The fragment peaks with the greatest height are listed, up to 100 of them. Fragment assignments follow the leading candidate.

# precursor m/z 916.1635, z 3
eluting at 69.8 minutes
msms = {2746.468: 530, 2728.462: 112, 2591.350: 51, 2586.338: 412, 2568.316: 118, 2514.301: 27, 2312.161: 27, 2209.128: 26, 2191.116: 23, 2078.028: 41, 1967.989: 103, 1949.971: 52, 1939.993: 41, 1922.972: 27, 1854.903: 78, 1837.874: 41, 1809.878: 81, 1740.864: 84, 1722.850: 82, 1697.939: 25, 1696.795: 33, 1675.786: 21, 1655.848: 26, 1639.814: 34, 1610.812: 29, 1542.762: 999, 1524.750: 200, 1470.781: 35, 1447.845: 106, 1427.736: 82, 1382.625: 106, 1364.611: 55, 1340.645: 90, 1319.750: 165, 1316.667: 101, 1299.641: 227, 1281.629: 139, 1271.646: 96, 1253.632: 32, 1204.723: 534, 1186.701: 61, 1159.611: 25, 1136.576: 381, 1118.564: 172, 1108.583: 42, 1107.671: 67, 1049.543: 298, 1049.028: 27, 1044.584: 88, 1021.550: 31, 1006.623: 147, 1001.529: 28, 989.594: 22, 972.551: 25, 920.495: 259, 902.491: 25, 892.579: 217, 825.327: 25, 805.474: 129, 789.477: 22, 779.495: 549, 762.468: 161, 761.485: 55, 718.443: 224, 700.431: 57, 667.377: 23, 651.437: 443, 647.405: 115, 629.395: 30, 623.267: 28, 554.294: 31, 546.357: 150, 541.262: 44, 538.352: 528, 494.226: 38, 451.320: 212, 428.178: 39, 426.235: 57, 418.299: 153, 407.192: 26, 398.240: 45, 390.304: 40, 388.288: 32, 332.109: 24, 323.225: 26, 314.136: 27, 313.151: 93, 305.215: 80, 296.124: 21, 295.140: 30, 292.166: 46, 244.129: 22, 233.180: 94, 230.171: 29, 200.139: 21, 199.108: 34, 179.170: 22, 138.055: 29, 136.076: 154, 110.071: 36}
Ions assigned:
451.320  y1
538.352  y2
651.437  y3
779.495  y4
892.579  y5
1006.623  y6
1107.671  y7
1204.723  y8
1319.750  y9
1427.736  b10
1542.762  b11
1639.814  b12
1740.864  b13
1854.903  b14
1967.989  b15
2209.128  b17
761.485  y4-H2O
762.468  y4-NH3
989.594  y6-NH3
1186.701  y8-H2O
1524.750  b11-H2O
1722.850  b13-H2O
1837.874  b14-NH3
1949.971  b15-H2O
2078.028  b16-H2O
2191.116  b17-H2O
1939.993  a15
2746.468  precursor
199.108  internal PT
295.140  internal PTN-H2O
296.124  internal DPT-H2O
313.151  internal PTN
314.136  internal DPT
332.109  internal SDE
426.235  internal PTNI
428.178  internal DPTN
554.294  internal PTNIQ
667.377  internal PTNIQL
136.076  immonium Y
305.215  tag ion
Peptide matches:
- LQTASDESYK(tmtpro)DPTNIQLSK(tmtpro)	0.99
Chemical formula: C107[13C]14H198N26[15N]4O41
Mass error: +0.2 ppm
Matched intensity: 56%
Bonds covered: 9 of 18
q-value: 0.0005
Organism: Rattus norvegicus
Residues whose order the peaks leave open: L1-K10

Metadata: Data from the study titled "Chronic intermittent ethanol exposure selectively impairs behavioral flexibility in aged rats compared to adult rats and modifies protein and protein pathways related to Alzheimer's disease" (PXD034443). Species: Rattus norvegicus. Sample conditions: material: hippocampus; time: young adult (8 weeks old at start); tmt mix: ethanol gavage and water gavage rats; fraction: 1. For digestion, trypsin was used. MS used: Q Exactive HF.